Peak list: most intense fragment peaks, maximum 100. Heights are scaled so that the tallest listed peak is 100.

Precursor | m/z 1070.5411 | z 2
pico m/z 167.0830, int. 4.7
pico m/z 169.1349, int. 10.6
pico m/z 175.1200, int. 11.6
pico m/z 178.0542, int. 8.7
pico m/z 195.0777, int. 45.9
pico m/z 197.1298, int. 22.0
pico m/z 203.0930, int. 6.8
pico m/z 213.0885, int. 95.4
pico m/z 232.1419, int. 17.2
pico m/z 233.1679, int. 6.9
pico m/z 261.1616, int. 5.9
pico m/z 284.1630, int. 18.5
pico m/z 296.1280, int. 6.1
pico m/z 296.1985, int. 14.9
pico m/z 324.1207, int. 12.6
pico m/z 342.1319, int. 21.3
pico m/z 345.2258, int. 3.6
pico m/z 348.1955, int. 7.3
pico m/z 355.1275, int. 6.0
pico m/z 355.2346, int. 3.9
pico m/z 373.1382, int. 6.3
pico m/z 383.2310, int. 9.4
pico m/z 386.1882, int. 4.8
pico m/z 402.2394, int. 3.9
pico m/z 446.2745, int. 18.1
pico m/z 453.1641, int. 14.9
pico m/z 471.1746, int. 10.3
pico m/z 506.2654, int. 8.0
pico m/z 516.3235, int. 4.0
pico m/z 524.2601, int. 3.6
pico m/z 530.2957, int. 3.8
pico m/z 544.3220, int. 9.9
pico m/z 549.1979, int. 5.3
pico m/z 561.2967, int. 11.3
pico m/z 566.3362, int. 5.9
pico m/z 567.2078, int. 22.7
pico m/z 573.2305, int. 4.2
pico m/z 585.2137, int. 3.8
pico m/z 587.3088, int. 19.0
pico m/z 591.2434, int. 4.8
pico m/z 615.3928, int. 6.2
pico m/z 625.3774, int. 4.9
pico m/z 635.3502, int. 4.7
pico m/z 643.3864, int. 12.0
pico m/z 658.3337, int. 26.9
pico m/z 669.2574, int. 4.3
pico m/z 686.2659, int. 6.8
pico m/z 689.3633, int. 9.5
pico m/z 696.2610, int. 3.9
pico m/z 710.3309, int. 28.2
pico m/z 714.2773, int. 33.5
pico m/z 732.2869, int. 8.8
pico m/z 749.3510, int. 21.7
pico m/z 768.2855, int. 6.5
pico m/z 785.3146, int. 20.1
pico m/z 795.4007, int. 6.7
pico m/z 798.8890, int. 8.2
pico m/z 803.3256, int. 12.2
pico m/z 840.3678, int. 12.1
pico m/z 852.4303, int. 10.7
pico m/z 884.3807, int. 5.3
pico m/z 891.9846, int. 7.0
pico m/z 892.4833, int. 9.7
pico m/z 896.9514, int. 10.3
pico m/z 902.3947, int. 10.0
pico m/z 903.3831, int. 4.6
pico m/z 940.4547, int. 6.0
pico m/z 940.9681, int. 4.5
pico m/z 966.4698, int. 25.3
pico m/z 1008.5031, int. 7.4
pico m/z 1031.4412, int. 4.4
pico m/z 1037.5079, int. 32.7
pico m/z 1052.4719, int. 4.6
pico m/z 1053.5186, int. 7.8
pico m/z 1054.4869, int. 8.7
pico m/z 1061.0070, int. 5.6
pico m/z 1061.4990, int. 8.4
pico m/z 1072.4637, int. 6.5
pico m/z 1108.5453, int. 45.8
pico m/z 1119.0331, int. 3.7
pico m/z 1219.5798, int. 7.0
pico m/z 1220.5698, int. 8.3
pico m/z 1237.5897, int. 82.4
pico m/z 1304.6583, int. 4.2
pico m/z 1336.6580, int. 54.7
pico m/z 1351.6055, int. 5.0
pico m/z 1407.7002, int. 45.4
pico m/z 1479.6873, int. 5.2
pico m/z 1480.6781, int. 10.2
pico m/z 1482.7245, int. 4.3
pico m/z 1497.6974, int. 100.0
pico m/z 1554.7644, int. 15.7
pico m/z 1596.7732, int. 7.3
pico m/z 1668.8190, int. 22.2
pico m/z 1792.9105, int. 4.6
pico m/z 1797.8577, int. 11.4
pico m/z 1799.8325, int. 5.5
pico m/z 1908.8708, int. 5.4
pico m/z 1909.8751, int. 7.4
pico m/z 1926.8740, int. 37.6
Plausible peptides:
1) FLSPVVPNYDNVHPNYHK (probable)
Modifications: none | Calculated monoisotopic mass: 2139.0538 Da | Mass error: +6.5 ppm | Bonds covered: 7 of 17 | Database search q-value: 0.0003 | Protein's organism: Homo sapiens | Neutral mass: 2139.068 Da | Stretches of unproven order: F1-L2, P4-V5, P7-D10, N11-V12, P14-K18
Marked peaks: 233.1679 -> a2 | 261.1616 -> b2 | 348.1955 -> b3 | 516.3235 -> a5 | 544.3220 -> b5 | 615.3928 -> a6 | 625.3774 -> b6-H2O | 643.3864 -> b6 | 658.3337 -> y5 | 749.3510 -> y12 2+ | 795.4007 -> y6 | 798.8890 -> y13 2+ | 896.9514 -> y15 2+ | 940.4547 -> y16 2+ | 1008.5031 -> y8 | 1479.6873 -> y12-H2O | 1480.6781 -> y12-NH3 | 1482.7245 -> b13 | 1497.6974 -> y12 | 1596.7732 -> y13 | 1792.9105 -> y15

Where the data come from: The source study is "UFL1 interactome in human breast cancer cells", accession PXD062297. Sample species: Homo sapiens. Sample details: strain: MDA-MB-231; material: cells; genotype: stable expression of Flag-UFL1; treatment: MG132; anti-Flag pull-down of Flag-UFL1; time: 6 h MG132; extract: anti-Flag immunoprecipitate, in-gel tryptic digest. Cleaved with trypsin. Instrument: Q Exactive (fragmentation by HCD).